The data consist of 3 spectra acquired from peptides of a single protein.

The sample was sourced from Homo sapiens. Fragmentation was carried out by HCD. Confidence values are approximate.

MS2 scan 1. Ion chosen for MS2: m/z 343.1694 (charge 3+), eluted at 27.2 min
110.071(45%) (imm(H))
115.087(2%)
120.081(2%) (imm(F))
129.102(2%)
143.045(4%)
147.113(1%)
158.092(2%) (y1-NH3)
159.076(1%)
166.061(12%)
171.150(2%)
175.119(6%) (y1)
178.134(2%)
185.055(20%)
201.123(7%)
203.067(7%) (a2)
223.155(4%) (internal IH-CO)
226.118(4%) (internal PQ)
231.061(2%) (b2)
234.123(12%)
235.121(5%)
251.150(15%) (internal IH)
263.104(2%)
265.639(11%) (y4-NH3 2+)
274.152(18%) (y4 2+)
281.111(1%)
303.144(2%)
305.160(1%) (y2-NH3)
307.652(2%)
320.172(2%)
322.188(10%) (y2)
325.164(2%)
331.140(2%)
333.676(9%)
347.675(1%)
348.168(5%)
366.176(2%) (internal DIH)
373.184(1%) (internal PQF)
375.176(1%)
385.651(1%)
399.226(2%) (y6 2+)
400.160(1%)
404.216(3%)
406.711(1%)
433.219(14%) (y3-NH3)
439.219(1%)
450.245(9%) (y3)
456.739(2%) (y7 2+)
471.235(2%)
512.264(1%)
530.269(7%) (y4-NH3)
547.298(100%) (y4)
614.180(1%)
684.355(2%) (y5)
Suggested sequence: DDIHPQFR [99%]

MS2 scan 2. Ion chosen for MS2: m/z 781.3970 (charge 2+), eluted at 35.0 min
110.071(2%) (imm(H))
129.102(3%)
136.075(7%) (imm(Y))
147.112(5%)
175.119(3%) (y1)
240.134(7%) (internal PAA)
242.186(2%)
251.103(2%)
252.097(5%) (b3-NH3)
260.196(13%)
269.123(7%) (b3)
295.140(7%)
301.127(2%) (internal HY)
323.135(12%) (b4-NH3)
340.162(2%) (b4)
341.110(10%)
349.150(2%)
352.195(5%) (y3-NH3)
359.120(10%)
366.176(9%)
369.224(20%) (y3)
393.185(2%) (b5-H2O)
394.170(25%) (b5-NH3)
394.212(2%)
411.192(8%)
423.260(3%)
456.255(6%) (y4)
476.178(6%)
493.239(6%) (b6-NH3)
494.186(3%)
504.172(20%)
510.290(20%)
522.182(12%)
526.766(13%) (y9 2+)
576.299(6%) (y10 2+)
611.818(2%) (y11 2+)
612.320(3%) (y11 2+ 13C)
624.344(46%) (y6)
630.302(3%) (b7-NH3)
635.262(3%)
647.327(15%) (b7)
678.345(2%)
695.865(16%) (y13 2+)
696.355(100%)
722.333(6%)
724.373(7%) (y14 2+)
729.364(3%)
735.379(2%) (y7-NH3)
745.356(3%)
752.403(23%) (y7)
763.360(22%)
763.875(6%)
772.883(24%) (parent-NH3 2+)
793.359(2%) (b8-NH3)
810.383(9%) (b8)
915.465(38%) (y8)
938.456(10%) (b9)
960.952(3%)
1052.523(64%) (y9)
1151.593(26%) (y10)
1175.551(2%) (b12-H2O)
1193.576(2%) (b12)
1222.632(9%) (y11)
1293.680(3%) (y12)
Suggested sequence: NGPAAVHYQPASPPR [99%]

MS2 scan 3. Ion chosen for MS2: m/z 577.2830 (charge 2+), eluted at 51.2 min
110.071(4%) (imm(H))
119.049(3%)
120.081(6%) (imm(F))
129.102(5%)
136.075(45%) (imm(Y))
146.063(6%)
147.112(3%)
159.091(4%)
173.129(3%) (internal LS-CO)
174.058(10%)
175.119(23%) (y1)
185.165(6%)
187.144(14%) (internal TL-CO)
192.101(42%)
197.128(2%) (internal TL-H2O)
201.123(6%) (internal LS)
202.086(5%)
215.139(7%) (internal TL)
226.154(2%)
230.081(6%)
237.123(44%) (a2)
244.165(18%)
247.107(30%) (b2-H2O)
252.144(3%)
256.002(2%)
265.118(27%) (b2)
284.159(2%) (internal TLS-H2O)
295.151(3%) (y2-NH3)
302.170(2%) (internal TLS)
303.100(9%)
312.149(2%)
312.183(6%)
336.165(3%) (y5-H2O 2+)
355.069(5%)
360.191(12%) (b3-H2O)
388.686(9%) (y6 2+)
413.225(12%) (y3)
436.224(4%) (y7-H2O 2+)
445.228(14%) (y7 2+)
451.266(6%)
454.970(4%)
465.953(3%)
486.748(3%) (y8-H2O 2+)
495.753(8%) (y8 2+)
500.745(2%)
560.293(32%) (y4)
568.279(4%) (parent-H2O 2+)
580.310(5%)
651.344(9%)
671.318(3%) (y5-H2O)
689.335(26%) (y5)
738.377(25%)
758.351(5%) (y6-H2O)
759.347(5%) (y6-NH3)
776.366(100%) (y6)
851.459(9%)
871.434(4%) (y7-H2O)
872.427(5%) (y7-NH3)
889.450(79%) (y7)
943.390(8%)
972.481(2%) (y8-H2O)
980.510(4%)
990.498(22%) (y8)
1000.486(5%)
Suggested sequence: YTLSEFTHR [99%]

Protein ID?
Protein N-terminal glutamine amidohydrolase (NTAQ1, Q96HA8).

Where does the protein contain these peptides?
NGPAAVHYQPASPPR (4-18), DDIHPQFR (120-127), YTLSEFTHR (191-199).

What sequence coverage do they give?
Coverage = 32/205 residues = 16%.